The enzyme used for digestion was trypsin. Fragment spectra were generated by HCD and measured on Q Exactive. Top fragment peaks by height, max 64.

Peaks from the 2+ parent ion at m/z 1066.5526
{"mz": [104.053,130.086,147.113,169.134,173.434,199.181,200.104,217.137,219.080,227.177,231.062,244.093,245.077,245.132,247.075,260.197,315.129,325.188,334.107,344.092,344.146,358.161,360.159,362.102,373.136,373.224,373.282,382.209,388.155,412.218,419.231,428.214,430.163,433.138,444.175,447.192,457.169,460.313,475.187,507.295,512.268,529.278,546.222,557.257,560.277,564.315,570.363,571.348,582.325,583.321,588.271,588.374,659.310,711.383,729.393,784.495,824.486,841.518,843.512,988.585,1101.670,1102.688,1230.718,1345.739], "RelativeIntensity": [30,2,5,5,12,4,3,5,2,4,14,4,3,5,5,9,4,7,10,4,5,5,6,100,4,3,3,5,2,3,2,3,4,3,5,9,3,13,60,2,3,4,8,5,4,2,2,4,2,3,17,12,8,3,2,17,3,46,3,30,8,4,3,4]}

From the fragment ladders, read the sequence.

The neutral mass is 2131.091 Da for the 2+ precursor at m/z 1066.5526.

From the C-terminus, the y series, with water plus one proton (19.018) as its origin:
y1 147.113: +128.095 = K
y2 260.197: +113.084 = L/I
y3 373.282: +113.085 = L/I
y4 460.313: +87.031 = S
y5 588.374: +128.061 = Q
y7 784.495: +196.121 = possibly P + V (order not shown)
y8 841.518: +57.023 = G
y9 988.585: +147.067 = F
y10 1101.670: +113.085 = L/I
y11 1230.718: +129.048 = E
y12 1345.739: +115.021 = D
From the last y ion to the whole peptide (MH+): 786.36 = a stretch of undetermined residues

b series, read from the N-terminus, starting from a proton (1.007):
b2 231.062: +230.055 = a gap consistent with D + D
b3 362.102: +131.040 = M
b4 475.187: +113.085 = L/I
b5 588.271: +113.084 = L/I
b6 659.310: +71.039 = A

Given the precursor mass, the b ion at 659.310 and the y ion at 1345.739 break bonds that are 128.06 apart: Q

Partial sequence: [gap 230.055]MLLAQDELFG[gap 196.121]QSLLK. Read L as L or I.

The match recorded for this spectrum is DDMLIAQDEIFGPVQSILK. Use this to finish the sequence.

- DD: calculated 230.054, observed 230.055
- PV: calculated 196.121, observed 196.121
Whole peptide: calculated 2131.087 Da, measured 2131.091.

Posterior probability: 99%
Fragment ions: 362.10 [b3], 475.19 [b4], 841.52 [y8], 104.05 [Imm-M], 988.59 [y9], 784.50 [y7], 588.27 [b5], 231.06 [b2], 460.31 [y4], 588.37 [y5], 334.11 [a3], 447.19 [a4], 260.20 [y2], 1101.67 [y10], 659.31 [b6], 325.19 [PVQ internal], 360.16 [DML internal], 147.11 [y1], 444.18 [AQDE internal], 247.08 [DM internal], 217.14 [ML-CO internal], 358.16 [DEI internal], 245.13 [ML internal], 382.21 [GPVQ internal], 571.35 [y5-NH3], 199.18 [LI-CO internal], 344.09 [b3-H2O], 1345.74 [y12], 560.28 [a5], 315.13 [AQD internal], 244.09 [QD internal], 227.18 [LI internal], 373.14 [QDE internal], 200.10 [AQ internal], 373.28 [y3], 412.22 [PVQS internal], 1230.72 [y11], 428.21 [IAQD internal], 245.08 [DE internal], 824.49 [y8-NH3], 219.08 [DM-CO internal], 130.09 [y1-NH3], 570.36 [y5-H2O]